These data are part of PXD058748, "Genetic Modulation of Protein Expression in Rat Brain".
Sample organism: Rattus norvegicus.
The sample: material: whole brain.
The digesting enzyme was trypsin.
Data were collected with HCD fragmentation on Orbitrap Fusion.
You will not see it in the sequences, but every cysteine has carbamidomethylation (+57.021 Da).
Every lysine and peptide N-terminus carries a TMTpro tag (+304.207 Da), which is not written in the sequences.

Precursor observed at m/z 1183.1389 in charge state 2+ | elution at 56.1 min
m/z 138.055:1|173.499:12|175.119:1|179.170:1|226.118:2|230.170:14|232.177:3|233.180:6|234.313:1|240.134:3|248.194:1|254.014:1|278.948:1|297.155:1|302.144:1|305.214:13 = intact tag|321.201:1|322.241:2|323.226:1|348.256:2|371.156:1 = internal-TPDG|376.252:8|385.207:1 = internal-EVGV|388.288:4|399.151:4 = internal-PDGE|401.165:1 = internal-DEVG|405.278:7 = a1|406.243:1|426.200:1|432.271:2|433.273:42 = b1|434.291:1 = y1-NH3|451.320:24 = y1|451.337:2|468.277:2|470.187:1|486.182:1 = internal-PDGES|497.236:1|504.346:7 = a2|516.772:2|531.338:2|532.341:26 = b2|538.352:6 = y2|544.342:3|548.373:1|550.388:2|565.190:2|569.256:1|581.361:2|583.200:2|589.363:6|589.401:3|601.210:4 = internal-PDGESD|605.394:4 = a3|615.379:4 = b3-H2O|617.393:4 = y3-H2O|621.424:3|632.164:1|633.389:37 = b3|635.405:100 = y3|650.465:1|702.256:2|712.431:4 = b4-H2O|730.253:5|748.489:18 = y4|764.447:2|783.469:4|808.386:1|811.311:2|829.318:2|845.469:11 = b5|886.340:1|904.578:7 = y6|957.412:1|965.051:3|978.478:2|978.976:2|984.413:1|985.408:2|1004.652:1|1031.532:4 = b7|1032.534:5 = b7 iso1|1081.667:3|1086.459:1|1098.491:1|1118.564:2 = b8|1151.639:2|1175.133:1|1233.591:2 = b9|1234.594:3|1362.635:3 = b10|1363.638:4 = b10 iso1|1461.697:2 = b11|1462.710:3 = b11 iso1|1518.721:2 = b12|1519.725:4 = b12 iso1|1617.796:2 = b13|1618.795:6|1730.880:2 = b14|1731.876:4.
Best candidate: QVTPDGESDEVGVIPSK 0.99
Chemical formula: C90[13C]14H171N21[15N]4O36
Precursor error: -1.6 ppm
Bonds covered: 14 of 16
Neutral mass: 2364.263 Da
Order not shown by the fragments: P4-D5, G6-E7